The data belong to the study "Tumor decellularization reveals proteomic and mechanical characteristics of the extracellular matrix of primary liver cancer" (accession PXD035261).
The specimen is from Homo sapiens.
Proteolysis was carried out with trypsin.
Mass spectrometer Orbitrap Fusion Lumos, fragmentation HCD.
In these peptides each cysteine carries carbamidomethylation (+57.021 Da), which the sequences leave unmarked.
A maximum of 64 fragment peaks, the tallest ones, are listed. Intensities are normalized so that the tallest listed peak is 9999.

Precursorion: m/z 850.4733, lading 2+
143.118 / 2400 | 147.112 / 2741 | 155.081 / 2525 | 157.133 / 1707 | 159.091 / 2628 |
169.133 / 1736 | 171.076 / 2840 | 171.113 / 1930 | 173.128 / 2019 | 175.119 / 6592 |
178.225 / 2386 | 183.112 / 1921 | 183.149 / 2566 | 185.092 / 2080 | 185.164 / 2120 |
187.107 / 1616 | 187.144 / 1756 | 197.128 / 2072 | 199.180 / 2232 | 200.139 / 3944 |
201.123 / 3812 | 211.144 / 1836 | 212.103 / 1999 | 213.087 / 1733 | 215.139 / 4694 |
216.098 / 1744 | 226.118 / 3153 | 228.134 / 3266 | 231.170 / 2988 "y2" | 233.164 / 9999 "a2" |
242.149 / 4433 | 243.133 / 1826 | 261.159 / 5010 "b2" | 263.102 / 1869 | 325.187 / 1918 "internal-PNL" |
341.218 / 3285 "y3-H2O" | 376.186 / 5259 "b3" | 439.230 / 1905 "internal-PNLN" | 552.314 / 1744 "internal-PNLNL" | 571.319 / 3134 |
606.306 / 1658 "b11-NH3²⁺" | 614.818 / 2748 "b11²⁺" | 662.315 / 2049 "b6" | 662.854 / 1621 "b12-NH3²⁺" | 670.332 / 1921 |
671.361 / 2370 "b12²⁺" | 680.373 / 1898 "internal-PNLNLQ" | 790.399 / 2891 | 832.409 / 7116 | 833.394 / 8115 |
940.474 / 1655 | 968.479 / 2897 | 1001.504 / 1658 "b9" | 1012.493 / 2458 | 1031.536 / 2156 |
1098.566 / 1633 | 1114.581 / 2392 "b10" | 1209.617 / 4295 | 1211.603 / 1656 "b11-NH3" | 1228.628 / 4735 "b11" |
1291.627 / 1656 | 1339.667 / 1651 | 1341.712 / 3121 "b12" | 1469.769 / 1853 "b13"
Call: IFDANTKPNLNLQVL, probability 99%
Modifications: none
Chemical formula: C77H126N20O23
Taxon: Homo sapiens
Residues the ladder does not order: I1-F2, A4-T6, K7-N9, V14-L15